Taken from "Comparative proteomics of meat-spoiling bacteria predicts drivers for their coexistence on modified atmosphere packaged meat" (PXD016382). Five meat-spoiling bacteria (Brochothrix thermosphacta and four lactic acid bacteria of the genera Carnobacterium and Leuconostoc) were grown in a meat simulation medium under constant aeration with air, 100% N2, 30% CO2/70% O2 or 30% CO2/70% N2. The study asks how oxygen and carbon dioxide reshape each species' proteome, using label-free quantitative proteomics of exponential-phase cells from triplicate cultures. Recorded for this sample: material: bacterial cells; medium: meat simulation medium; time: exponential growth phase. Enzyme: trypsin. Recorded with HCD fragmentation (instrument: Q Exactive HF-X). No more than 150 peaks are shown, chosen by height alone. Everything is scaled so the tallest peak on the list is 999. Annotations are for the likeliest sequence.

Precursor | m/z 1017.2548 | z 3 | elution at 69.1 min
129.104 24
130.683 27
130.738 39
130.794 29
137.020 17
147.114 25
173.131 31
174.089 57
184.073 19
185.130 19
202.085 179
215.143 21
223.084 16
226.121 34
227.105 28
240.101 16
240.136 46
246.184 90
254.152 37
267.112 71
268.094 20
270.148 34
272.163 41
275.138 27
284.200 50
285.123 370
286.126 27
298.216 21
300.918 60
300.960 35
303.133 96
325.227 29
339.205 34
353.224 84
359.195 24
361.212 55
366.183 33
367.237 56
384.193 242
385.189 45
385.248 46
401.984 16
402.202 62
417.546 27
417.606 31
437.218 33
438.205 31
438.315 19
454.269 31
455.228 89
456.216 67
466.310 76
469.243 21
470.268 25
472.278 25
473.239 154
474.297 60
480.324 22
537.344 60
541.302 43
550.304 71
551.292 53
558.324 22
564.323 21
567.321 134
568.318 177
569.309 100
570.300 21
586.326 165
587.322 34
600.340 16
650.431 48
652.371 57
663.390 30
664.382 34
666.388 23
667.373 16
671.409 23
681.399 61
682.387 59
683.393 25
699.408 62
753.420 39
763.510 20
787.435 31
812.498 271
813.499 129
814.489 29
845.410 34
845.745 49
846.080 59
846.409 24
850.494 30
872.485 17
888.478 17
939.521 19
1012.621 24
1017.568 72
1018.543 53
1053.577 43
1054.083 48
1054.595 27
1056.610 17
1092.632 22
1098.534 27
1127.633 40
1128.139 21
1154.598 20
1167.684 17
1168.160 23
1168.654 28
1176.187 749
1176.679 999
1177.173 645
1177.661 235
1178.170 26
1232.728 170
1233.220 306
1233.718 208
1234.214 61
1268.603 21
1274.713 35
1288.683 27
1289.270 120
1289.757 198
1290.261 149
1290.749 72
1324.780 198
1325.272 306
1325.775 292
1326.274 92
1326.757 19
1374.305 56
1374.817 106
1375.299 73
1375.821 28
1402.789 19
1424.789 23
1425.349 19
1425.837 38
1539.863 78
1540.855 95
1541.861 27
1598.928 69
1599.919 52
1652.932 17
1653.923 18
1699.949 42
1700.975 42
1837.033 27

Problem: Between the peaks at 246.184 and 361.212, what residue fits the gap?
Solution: A difference of 115.028 is observed; it matches aspartate (D), residue mass 115.027.

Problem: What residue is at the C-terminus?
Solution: K = lysine.

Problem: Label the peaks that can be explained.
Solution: 129.104 (y1-18); 147.114 (y1); 174.089 (a2); 184.073 (b2-18); 185.130 (internal-AL); 202.085 (b2); 226.121 (internal-PQ); 240.136 (internal-PAA); 246.184 (y2); 254.152 (internal-TVA-18); 272.163 (internal-TVA); 275.138 (a3); 284.200 (internal-VAL); 285.123 (b3-18); 286.126 (b3-18 isotope); 298.216 (internal-ALI); 303.133 (b3); 325.227 (internal-PVK); 339.205 (internal-PQI); 353.224 (internal-IPAA); 359.195 (internal-STVA); 361.212 (y3); 384.193 (b4-18); 385.248 (internal-TVAL); 402.202 (b4); 455.228 (b5-18); 456.216 (b5-17); 466.310 (internal-PAAIL); 470.268 (internal-QILD); 473.239 (b5); 474.297 (y4); 537.344 (internal-PAAILA); 564.323 (y10^2); 567.321 (internal-PQILD); 568.318 (b6-18); 586.326 (b6); 587.322 (internal-PVKFD); 666.388 (internal-PQILDV); 681.399 (b7-18); 682.387 (b7-17); 683.393 (b7-17 isotope); 699.408 (b7); 812.498 (y7); 813.499 (y7 isotope); 850.494 (y15^2); 1012.621 (y9); 1056.610 (y19^2); 1127.633 (y10); 1168.160 (b23^2); 1168.654 (b23^2 isotope); 1176.187 (y22^2); 1176.679 (y22^2 isotope); 1177.173 (y22^2 2nd isotope); 1232.728 (y23^2); 1233.220 (y23^2 isotope); 1233.718 (y23^2 2nd isotope); 1234.214 (y23^2 3rd isotope); 1274.713 (y11); 1289.270 (y24^2); 1324.780 (y25^2); 1325.272 (y25^2 isotope); 1325.775 (y25^2 2nd isotope); 1326.274 (y25^2 3rd isotope); 1374.305 (y26^2); 1374.817 (y26^2 isotope); 1402.789 (y12); 1598.928 (y14); 1599.919 (y14 isotope)

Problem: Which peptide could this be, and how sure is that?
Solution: NSTVALIPAAILADTPVKFDTVPQILDVK
Match probability: 0.99

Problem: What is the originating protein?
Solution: UDP-N-acetylglucosamine 1-carboxyvinyltransferase (murA, A0AB35FXE7, Leuconostoc gelidum), residues 23 to 51 (not unique: other genes encoding it, 1).

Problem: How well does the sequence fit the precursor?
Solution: The expected m/z is 1017.2443, making the error +10.3 ppm.

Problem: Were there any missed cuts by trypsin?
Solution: 1 in total, after K18.

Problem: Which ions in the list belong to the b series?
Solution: b2, b3, b4, b5, b6, b7 and b23.